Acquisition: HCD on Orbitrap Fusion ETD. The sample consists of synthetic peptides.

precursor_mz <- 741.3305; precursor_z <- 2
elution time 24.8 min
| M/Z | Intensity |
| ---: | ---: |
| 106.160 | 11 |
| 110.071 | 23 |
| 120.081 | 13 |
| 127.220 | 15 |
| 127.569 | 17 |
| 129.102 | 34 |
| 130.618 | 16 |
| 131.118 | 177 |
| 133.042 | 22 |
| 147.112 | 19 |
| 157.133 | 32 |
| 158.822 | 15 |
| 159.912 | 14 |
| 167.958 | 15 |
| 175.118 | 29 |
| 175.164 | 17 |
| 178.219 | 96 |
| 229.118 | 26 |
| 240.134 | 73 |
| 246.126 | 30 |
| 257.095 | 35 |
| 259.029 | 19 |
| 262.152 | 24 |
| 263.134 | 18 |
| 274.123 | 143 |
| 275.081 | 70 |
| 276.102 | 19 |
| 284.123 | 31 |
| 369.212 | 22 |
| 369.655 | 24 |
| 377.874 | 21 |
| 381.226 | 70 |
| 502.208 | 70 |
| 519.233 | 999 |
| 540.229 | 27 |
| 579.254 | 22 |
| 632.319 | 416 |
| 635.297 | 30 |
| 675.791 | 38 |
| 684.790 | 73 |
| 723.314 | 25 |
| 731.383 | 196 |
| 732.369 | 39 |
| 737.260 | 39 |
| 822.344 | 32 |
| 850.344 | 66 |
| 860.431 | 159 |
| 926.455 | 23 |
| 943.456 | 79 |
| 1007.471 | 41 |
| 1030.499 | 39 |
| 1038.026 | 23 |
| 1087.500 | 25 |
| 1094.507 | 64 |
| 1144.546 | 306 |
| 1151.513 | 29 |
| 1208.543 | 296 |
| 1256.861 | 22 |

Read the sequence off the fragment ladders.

The precursor appears at m/z 741.3305 with charge 2+; its neutral mass is 1480.646 Da.

y-ion series, C-terminus onward, starting at 19.018 (water plus a proton):
y1 175.118: +156.100 = R
y2 262.152: +87.034 = S
y4 519.233: +257.081 = a gap (could be C(+57.02) + P, in either order)
y5 632.319: +113.086 = L/I
y6 731.383: +99.064 = V
y7 860.431: +129.048 = E
y8 1007.471: +147.040 = M(+15.99)
y9 1094.507: +87.036 = S
y10 1151.513: +57.006 = G
y11 1208.543: +57.030 = G
MH+ - last y ion: 273.11 = a gap (could be C(+57.02) + L/I, or S + W, in either order)

b series (read from the N-terminus; start 1.007, a proton):
b2 274.123: +273.116 = a gap (could be C(+57.02) + L/I, or S + W, in either order)
b? 850.344: +576.221 = a stretch of undetermined residues

Sequence with mass gaps: [273.116 Da]GGSM(ox)EVL[257.081 Da]SR. Each L may be isoleucine.

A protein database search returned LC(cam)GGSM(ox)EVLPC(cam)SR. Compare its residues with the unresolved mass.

273.116 Da is LC(cam), whose residues add up to 273.115.
257.081 Da is PC(cam), whose residues add up to 257.083.
Its calculated mass is 1480.647 Da, and the precursor gives 1480.646.

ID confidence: very strong
Assignments:
  519.233 y4
  632.319 y5
  1144.546 y11-CH4SO
  1208.543 y11
  731.383 y6
  860.431 y7
  274.123 b2
  943.456 y8-CH4SO
  684.790 y12^2
  275.081 C(cam)GG internal
  502.208 y4-NH3
  850.344 b8
  1094.507 y9
  1007.471 y8
  1030.499 y9-CH4SO
  675.791 y12-H2O^2
  822.344 a8
  246.126 a2
  1151.513 y10
  175.118 y1
  229.118 EV internal
  262.152 y2
  133.042 imm C(cam)